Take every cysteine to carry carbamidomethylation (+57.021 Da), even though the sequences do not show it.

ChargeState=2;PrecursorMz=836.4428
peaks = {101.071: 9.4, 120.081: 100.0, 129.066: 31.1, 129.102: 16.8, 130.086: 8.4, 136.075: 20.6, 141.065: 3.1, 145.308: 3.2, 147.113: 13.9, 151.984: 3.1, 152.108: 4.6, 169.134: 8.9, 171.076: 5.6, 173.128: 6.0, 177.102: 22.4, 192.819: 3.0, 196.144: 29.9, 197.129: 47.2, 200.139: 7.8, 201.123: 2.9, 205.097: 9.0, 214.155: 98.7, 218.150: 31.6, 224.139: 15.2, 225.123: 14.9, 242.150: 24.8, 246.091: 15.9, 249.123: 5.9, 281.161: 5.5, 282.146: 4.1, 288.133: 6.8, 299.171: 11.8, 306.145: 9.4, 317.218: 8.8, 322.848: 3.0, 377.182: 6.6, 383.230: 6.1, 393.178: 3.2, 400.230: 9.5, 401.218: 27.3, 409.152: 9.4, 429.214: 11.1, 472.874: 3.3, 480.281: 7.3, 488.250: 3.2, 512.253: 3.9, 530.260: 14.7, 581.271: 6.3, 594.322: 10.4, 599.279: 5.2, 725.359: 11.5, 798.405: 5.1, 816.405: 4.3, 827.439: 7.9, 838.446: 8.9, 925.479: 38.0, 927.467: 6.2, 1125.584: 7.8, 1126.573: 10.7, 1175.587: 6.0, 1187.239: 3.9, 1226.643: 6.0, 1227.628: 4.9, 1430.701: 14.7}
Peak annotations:
mz,ion
147.11,y(1)
218.15,y(2)
317.22,y(3)
480.28,y(4)
594.32,y(5)
725.36,y(6)
838.45,y(7)
925.48,y(8)
1226.64,y(11)
242.15,b(2)
299.17,b(3)
129.10,y(1)-H2O
130.09,y(1)-NH3
200.14,y(2)-H2O
201.12,y(2)-NH3
224.14,b(2)-H2O
225.12,b(2)-NH3
281.16,b(3)-H2O
282.15,b(3)-NH3
429.21,b(4)-NH3
530.26,b(5)-NH3
101.07,a(1)
214.16,a(2)
827.44,precursor-H2O^2
177.10,int. GF-CO
205.10,int. GF
246.09,int. MN
249.12,int. FT
288.13,int. GFT-H2O
306.15,int. GFT
377.18,int. NYV
393.18,int. GFTS
409.15,int. MNY
120.08,Imm-F
136.08,Imm-Y
Candidate: QLGFTSISLMNYVAK, very high, 99%
Mods: none; Theoretical neutral mass: 1670.8702 Da; Precursor error: +0.5 ppm; Source protein: Uncharacterized protein (DASC09_042660, A0AAV5QQE0); Position in protein: 95-109; Measured neutral mass: 1670.871 Da; Residues whose order the peaks leave open: Q1-L2, T5-I7

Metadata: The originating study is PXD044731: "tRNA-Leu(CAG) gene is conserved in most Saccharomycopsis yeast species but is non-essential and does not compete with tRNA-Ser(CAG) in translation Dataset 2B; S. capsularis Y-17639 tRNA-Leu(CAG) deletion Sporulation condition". Sample from Saccharomycopsis capsularis. Experimental condition: strain: NRRL Y-17639; genotype: tRNA-Leu(CAG) deletion; material: cells; treatment: sporulation condition; medium: YM agar; time: 24 days at 25 °C. Proteolysis was carried out with trypsin. Acquired on Q Exactive. The peak lists were processed by MaxQuant, which moves fragments of known charge to their 1+ m/z.